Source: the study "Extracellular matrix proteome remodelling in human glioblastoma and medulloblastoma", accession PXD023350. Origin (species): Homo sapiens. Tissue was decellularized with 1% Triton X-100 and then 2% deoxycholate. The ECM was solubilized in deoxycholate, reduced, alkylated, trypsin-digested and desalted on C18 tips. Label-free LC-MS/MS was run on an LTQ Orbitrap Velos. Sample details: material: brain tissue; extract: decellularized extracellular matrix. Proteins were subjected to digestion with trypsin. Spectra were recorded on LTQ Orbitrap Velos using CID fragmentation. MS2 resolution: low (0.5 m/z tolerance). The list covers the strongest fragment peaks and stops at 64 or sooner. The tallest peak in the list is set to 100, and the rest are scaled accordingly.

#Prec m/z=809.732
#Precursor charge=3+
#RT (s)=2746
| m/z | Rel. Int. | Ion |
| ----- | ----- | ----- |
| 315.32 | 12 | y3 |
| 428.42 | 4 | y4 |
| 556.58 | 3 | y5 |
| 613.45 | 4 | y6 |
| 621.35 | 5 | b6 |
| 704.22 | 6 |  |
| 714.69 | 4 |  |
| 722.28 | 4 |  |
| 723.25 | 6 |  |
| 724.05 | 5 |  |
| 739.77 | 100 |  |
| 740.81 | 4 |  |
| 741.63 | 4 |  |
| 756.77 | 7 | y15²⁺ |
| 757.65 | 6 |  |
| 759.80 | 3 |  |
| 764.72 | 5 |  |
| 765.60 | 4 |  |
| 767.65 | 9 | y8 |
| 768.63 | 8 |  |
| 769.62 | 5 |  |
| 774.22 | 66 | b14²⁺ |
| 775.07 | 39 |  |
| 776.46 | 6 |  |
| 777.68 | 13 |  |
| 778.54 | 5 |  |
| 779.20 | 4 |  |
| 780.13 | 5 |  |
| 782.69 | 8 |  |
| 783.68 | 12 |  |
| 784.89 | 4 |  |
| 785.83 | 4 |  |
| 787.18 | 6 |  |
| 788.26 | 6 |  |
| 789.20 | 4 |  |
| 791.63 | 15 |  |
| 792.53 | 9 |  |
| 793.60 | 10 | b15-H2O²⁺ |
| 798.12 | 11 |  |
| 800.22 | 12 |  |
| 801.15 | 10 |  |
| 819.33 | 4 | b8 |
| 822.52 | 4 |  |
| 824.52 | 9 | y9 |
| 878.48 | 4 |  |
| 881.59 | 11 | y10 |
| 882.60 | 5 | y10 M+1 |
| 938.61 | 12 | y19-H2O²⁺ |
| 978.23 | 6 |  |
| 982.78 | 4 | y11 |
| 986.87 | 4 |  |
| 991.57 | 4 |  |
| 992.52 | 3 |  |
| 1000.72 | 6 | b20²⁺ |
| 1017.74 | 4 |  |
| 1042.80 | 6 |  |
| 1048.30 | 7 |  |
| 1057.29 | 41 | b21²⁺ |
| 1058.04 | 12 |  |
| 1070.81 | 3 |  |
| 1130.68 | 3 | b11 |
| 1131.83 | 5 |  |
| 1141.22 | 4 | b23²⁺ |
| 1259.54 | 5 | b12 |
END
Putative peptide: [+57.0215]-C[+57.0215]SATGSPTPTLEWTGGPGGQLPAK
Certainty: 35%
Precursor neutral mass: 2426.174 Da